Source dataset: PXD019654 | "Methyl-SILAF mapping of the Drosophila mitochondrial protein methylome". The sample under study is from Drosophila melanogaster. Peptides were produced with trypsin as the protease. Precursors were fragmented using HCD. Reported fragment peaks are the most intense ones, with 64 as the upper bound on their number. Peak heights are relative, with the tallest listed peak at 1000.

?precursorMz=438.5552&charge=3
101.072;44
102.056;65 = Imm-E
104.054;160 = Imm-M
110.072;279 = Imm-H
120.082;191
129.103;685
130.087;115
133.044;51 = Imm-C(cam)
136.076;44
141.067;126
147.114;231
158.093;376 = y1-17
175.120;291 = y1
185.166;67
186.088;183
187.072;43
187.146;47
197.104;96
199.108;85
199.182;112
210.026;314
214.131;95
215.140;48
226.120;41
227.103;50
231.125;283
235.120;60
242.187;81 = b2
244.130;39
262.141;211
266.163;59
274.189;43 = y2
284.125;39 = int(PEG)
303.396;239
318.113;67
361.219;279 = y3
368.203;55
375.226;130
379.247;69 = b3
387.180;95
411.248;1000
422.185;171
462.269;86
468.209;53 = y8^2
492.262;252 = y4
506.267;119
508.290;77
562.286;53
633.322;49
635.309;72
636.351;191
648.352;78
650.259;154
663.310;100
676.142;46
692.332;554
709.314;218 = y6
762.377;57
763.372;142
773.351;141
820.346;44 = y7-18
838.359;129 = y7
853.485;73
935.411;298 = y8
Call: LKHPEGC[+57.0215]MSVR
P(correct): 0.99
Modified residues: carbamidomethylation on C7
Chemical formula: C54H92N18O16S2
Theoretical neutral mass: 1312.6380 Da
Error: +4.4 ppm
Matched intensity: 28%
Source protein: Peptide deformylase (CG6482, Q9VGY2)
Organism: Drosophila melanogaster
Observed mass: 1312.644 Da
Residues whose order the peaks leave open: L1-K2, G6-C7
Further peaks fit a co-eluting peptide: NAGEMIDK, charge 2, m/z 439.21; its peaks: y1 147.114, b2 186.088, y2 262.141, y3 375.226, y4 506.267, y5 635.309, y6 692.332, y7 763.372